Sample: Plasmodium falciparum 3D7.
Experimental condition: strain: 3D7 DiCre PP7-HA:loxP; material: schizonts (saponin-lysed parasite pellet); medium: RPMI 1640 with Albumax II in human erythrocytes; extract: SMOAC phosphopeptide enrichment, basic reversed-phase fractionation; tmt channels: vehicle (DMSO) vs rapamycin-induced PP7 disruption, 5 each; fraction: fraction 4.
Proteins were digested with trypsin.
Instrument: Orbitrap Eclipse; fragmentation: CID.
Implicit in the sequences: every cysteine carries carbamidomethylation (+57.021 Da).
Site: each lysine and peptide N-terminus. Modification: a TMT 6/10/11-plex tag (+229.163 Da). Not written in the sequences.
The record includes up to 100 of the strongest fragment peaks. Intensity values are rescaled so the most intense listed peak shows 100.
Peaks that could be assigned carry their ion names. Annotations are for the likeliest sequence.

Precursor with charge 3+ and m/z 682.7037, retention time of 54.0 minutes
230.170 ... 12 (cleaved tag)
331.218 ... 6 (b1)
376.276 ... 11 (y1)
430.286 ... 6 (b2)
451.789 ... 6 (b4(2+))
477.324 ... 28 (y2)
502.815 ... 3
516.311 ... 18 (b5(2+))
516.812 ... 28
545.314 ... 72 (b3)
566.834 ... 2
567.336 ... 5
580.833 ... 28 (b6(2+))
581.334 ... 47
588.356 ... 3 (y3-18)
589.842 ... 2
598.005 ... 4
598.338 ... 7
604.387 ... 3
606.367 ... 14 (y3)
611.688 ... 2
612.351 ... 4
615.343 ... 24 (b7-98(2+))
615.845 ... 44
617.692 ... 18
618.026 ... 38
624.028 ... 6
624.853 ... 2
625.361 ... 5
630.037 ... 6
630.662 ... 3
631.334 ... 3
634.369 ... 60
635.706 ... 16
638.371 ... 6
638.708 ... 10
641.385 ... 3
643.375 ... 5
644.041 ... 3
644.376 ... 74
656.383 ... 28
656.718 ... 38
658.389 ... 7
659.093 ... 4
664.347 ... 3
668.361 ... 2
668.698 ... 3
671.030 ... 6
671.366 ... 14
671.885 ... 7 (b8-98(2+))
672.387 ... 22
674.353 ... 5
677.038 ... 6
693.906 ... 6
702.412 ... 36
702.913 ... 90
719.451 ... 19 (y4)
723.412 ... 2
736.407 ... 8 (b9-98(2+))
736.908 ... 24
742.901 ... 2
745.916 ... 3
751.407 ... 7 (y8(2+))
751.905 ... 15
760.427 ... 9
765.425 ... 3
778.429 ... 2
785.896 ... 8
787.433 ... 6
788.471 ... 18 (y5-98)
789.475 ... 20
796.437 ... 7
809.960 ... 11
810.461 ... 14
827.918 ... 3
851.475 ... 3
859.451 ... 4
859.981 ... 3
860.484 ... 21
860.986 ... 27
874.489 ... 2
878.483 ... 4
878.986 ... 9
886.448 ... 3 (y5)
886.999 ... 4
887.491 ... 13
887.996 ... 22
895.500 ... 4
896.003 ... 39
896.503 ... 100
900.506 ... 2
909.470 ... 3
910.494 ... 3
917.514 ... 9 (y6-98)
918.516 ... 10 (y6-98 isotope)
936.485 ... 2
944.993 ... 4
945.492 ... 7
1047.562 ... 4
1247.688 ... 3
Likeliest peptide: TVDKEES[+79.9663]IETK
Reliability: almost certain, 99%
Backbone bonds with an ion: 10 of 10; Protein's organism: Plasmodium falciparum; Order not fixed by the main ion series: none